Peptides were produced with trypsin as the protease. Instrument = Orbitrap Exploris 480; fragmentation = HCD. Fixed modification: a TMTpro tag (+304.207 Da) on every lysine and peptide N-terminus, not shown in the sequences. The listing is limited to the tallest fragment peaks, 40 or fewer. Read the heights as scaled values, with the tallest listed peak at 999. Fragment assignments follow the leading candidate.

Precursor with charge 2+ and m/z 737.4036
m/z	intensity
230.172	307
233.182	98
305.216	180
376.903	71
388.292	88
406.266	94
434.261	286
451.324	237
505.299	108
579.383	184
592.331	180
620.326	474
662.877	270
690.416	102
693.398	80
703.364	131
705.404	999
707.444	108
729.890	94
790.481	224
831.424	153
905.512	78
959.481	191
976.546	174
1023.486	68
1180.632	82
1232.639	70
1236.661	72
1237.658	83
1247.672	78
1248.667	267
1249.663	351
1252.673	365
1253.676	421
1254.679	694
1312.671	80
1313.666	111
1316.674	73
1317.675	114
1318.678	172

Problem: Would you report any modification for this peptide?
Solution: Yes, the peptide has oxidation on M4.

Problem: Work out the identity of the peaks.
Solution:
  705.404 parent-CH4SO++
  620.326 b3
  434.261 b1
  451.324 y1
  790.481 y4-CH4SO
  959.481 b6-CH4SO
  579.383 y2
  592.331 a3
  305.216 cleaved tag
  976.546 y6-CH4SO
  831.424 b5-CH4SO
  703.364 b4-CH4SO
  505.299 b2
  707.444 y3
  690.416 y3-NH3
  406.266 a1
  905.512 y5-CH4SO
  1023.486 b6

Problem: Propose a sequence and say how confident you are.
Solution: EADM(ox)QQK
Assignment confidence: 99%
Other candidates: n/a

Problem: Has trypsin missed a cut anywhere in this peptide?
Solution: No, none.

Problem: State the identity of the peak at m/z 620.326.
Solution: m/z 620.326 is b3: the first 3 residues (EAD), charge 1+.

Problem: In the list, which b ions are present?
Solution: b1, b2, b3 and b6.